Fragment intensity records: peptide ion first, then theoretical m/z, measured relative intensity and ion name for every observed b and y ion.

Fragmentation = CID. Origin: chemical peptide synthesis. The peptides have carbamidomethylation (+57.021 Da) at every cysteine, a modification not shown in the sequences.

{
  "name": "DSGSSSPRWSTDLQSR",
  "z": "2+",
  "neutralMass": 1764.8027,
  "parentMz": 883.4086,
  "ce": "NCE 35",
  "mz": [262.151, 347.120, 390.210, 434.152, 496.743, 503.294, 521.184, 524.228, 574.752, 574.794, 618.237, 618.321, 623.320, 632.265, 666.836, 688.807, 710.352, 719.368, 752.837, 753.868, 774.338, 782.379, 796.353, 806.400, 825.895, 960.417, 992.480, 1047.449, 1148.497, 1148.581, 1245.633, 1263.524, 1332.666, 1376.608, 1504.666, 1506.729, 1563.751, 1591.698],
  "I": [3, 2, 11, 5, 4, 362, 5, 6, 3, 3, 16, 16, 32, 4, 17, 1, 22, 12, 9, 8, 28, 39, 5, 38, 1000, 6, 53, 6, 70, 70, 16, 319, 6, 16, 13, 3, 5, 15],
  "label": ["y2", "b4", "y3", "b5", "y8 2+", "y4", "b6", "b10 2+", "b11 2+", "y9 2+", "b7", "y5", "y10 2+", "b12 2+", "y11 2+", "b13 2+", "y12 2+", "y6", "b14 2+", "y13 2+", "b8", "y14 2+", "b15 2+", "y7", "y15 2+", "b9", "y8", "b10", "b11", "y9", "y10", "b12", "y11", "b13", "b14", "y13", "y14", "b15"]
}

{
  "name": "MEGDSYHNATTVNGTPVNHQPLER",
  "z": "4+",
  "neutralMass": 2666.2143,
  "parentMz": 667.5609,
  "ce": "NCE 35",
  "mz": [209.126, 257.653, 260.477, 261.090, 304.162, 318.112, 331.514, 390.212, 397.547, 410.650, 417.246, 433.139, 447.233, 454.569, 467.672, 487.592, 496.767, 503.190, 514.298, 520.171, 521.274, 545.294, 553.714, 578.636, 595.817, 616.650, 624.328, 642.357, 653.772, 662.336, 683.234, 710.794, 716.691, 718.648, 745.702, 750.999, 779.416, 781.408, 788.694, 789.828, 803.051, 820.293, 831.932, 838.354, 846.065, 887.889, 893.459, 934.336, 992.527, 993.001, 1005.373, 1013.440, 1074.533, 1077.469, 1089.580, 1106.421, 1118.049, 1175.562, 1182.537, 1190.628, 1207.468, 1247.649, 1306.537],
  "I": [1, 5, 15, 200, 7, 25, 8, 18, 3, 12, 22, 51, 34, 56, 23, 8, 18, 114, 144, 40, 62, 565, 90, 36, 251, 77, 382, 75, 23, 7, 116, 101, 30, 68, 30, 8, 59, 423, 14, 15, 38, 36, 262, 5, 1000, 7, 36, 13, 16, 16, 29, 13, 8, 4, 62, 42, 6, 4, 2, 69, 27, 4, 19],
  "label": ["y3 2+", "y4 2+", "y6 3+", "b2", "y2", "b3", "y8 3+", "y6 2+", "y10 3+", "b7 2+", "y3", "b4", "y7 2+", "y12 3+", "b8 2+", "y13 3+", "y8 2+", "b9 2+", "y4", "b5", "y14 3+", "y9 2+", "b10 2+", "y16 3+", "y10 2+", "y17 3+", "y11 2+", "y5", "b12 2+", "y18 3+", "b6", "b13 2+", "y19 3+", "b20 3+", "y20 3+", "b21 3+", "y6", "y14 2+", "b22 3+", "b15 2+", "y22 3+", "b7", "y15 2+", "b16 2+", "y23 3+", "b17 2+", "y7", "b8", "y8", "y18 2+", "b9", "b19 2+", "y19 2+", "b20 2+", "y9", "b10", "y20 2+", "y21 2+", "b22 2+", "y10", "b11", "y11", "b12"]
}

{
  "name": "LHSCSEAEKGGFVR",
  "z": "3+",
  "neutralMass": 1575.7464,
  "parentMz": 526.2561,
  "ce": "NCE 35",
  "mz": [169.595, 175.119, 211.132, 239.642, 249.610, 251.150, 268.153, 274.187, 293.126, 332.200, 338.182, 357.647, 393.166, 421.256, 432.240, 457.687, 478.277, 496.762, 498.213, 521.735, 535.299, 540.278, 550.245, 578.756, 585.245, 620.293, 652.290, 663.809, 701.825, 714.288, 732.338, 785.325, 792.436, 863.473, 914.367, 992.516, 1042.462, 1079.548, 1099.484, 1303.574],
  "I": [2, 15, 1, 3, 5, 202, 8, 4, 6, 41, 21, 6, 11, 13, 110, 17, 40, 29, 52, 9, 155, 23, 8, 230, 16, 159, 11, 1000, 20, 36, 27, 20, 18, 7, 36, 2, 1, 5, 1, 1],
  "label": ["b3 2+", "y1", "y3 2+", "y4 2+", "b4 2+", "b2", "y5 2+", "y2", "b5 2+", "y6 2+", "b3", "b6 2+", "b7 2+", "y3", "y8 2+", "b8 2+", "y4", "y9 2+", "b4", "b9 2+", "y5", "y10 2+", "b10 2+", "b11 2+", "b5", "y11 2+", "b12 2+", "y12 2+", "b13 2+", "b6", "y13 2+", "b7", "y7", "y8", "b8", "y9", "b9", "y10", "b10", "b12"]
}

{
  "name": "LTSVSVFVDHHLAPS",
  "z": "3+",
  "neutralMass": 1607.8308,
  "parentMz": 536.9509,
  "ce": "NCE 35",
  "mz": [203.103, 215.139, 274.140, 302.171, 331.174, 387.224, 388.688, 401.239, 438.222, 488.271, 511.756, 524.283, 561.291, 587.340, 604.807, 611.814, 654.341, 661.342, 668.356, 697.857, 703.875, 734.408, 748.381, 752.401, 776.369, 833.477, 875.437, 948.504, 1022.505, 1121.574, 1222.621],
  "I": [205, 112, 27, 4, 5, 13, 8, 6, 12, 6, 24, 21, 16, 12, 90, 18, 80, 6, 47, 1000, 324, 17, 191, 10, 26, 1, 6, 1, 4, 10, 1],
  "label": ["y2", "b2", "y3", "b3", "y6 2+", "y4", "y7 2+", "b4", "y8 2+", "b5", "y9 2+", "y5", "y10 2+", "b6", "y11 2+", "b11 2+", "y12 2+", "y6", "b12 2+", "y13 2+", "b13 2+", "b7", "y14 2+", "b14 2+", "y7", "b8", "y8", "b9", "y9", "y10", "b11"]
}

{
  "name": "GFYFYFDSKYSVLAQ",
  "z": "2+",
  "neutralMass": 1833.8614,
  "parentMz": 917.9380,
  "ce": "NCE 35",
  "mz": [331.198, 368.160, 430.266, 448.248, 515.229, 517.298, 578.261, 579.295, 660.827, 678.292, 680.361, 703.309, 734.361, 752.843, 808.456, 809.385, 815.893, 825.361, 844.903, 889.427, 895.488, 940.388, 1010.515, 1027.420, 1155.515, 1157.584, 1318.578, 1320.647, 1405.610, 1467.715, 1504.678, 1617.762, 1630.779, 1688.800],
  "I": [182, 41, 38, 2, 49, 37, 1, 4, 13, 136, 98, 23, 41, 119, 92, 531, 33, 155, 1000, 28, 227, 106, 138, 82, 155, 208, 127, 96, 113, 33, 703, 403, 1, 213],
  "label": ["y3", "b3", "y4", "y8 2+", "b4", "y5", "b9 2+", "y10 2+", "y11 2+", "b5", "y6", "b11 2+", "y12 2+", "b12 2+", "y7", "b13 2+", "y13 2+", "b6", "b14 2+", "y14 2+", "y8", "b7", "y9", "b8", "b9", "y10", "b10", "y11", "b11", "y12", "b12", "b13", "y13", "b14"]
}

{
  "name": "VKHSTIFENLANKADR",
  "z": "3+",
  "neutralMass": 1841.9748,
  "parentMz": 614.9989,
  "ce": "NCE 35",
  "mz": [175.119, 181.095, 183.118, 228.171, 245.143, 277.158, 290.146, 302.164, 333.700, 337.683, 361.183, 365.230, 394.225, 407.235, 451.246, 452.262, 471.756, 489.278, 515.767, 528.777, 553.309, 585.319, 589.302, 603.321, 620.838, 645.844, 666.393, 674.358, 677.859, 696.367, 739.884, 741.907, 777.425, 787.442, 808.413, 813.462, 834.939, 872.460, 901.485, 942.504, 1030.528, 1056.547, 1169.631, 1177.596, 1240.668, 1290.680, 1354.711, 1391.728, 1478.760],
  "I": [8, 1, 13, 86, 2, 4, 6, 7, 3, 14, 25, 16, 13, 2, 53, 20, 11, 16, 12, 16, 11, 33, 61, 138, 2, 31, 11, 82, 15, 66, 491, 16, 6, 13, 1000, 9, 45, 9, 24, 26, 11, 5, 4, 12, 2, 4, 1, 7, 1],
  "label": ["y1", "y3 2+", "b3 2+", "b2", "y4 2+", "b5 2+", "y2", "y5 2+", "b6 2+", "y6 2+", "y3", "b3", "y7 2+", "b7 2+", "y8 2+", "b4", "b8 2+", "y4", "y9 2+", "b9 2+", "b5", "b10 2+", "y10 2+", "y5", "b11 2+", "y11 2+", "b6", "y6", "b12 2+", "y12 2+", "y13 2+", "b13 2+", "b14 2+", "y7", "y14 2+", "b7", "b15 2+", "y15 2+", "y8", "b8", "y9", "b9", "b10", "y10", "b11", "y11", "b12", "y12", "y13"]
}